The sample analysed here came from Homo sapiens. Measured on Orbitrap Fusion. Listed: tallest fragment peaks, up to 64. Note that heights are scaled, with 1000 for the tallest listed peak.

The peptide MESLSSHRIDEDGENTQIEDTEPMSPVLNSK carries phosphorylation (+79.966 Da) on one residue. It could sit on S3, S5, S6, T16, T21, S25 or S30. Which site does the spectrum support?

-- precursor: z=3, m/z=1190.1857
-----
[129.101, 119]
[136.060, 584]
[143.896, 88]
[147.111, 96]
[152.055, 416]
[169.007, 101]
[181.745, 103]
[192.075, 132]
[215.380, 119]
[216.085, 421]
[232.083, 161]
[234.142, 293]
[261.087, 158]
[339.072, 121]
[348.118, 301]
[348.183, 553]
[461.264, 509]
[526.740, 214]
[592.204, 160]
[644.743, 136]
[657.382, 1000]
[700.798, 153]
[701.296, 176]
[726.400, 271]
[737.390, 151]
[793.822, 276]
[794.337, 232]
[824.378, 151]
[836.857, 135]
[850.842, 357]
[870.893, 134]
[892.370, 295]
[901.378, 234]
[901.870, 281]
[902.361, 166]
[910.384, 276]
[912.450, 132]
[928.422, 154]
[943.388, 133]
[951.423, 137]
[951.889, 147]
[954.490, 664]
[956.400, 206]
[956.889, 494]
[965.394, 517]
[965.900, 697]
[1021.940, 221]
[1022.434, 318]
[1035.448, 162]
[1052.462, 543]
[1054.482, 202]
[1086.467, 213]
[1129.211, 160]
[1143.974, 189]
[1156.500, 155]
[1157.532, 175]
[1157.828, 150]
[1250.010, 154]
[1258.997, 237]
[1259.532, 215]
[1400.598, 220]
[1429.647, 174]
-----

Evidence: y(9)^2 at 526.740, y(9) at 1052.462 and b(22)^2 at 1258.997. Fits S25. Does not fit T21. y(3) at 348.183, y(4) at 461.264 and y(6) at 657.382 can be explained by S25 but not by S30. S25 accounts for b(17)^2 at 965.394, y(9) at 1052.462 and b(22)^2 at 1258.997, which T16 cannot do. The answer is S25, corresponding to MESLSSHRIDEDGENTQIEDTEPMS[+79.9663]PVLNSK.

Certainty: 0.99
Fragment annotation:
129.101: y(1)-H2O
147.111: y(1)
234.142: y(2)
261.087: b(2)
348.118: b(3)
348.183: y(3)
461.264: y(4)
526.740: y(9)^2
592.204: internal PMS[+79.9663]PV
657.382: y(6)
700.798: b(12)^2
701.296: b(12)^2 isotope
726.400: y(7)-H3PO4
793.822: b(14)^2
794.337: b(14)^2 isotope
824.378: y(7)
850.842: b(15)^2
892.370: b(16)-H2O^2
901.378: b(16)^2
901.870: b(16)^2 isotope
902.361: b(16)^2 2nd isotope
910.384: b(8)-H2O
928.422: b(8)
954.490: y(9)-H3PO4
956.400: b(17)-H2O^2
956.889: b(17)-NH3^2
965.394: b(17)^2
965.900: b(17)^2 isotope
1021.940: b(18)^2
1022.434: b(18)^2 isotope
1035.448: y(9)-NH3
1052.462: y(9)
1086.467: b(19)^2
1143.974: b(20)^2
1156.500: b(10)
1157.532: prec-H3PO4^3
1250.010: b(22)-H2O^2
1258.997: b(22)^2
1400.598: b(12)